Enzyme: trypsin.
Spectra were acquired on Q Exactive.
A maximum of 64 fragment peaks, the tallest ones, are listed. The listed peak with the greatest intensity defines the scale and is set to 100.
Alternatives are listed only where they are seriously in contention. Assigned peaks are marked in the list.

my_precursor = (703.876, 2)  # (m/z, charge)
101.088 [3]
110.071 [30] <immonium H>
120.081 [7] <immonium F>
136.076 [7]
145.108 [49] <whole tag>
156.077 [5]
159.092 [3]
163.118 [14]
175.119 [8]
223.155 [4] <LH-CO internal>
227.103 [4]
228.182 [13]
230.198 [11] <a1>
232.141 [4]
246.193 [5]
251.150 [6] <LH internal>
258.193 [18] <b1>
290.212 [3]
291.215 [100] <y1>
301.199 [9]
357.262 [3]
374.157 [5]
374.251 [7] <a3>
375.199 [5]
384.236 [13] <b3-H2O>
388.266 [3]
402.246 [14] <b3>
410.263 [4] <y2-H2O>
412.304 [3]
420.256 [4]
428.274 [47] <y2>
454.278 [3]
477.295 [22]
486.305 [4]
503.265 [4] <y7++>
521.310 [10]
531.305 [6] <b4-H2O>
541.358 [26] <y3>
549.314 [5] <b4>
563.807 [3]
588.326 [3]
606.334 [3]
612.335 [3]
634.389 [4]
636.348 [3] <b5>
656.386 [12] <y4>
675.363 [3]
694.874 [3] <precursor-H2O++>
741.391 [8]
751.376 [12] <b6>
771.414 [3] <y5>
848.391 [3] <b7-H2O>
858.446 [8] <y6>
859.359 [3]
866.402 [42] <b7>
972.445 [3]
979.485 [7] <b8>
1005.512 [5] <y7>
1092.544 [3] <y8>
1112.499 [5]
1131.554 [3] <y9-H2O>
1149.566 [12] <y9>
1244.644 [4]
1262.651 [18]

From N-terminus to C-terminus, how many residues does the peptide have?
10 residues.

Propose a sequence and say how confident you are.
[+144.1021]-LGSFSDDLHK[+144.1021]
Certainty: 99%
Runners-up: none in contention

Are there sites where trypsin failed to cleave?
Missed cleavages: none.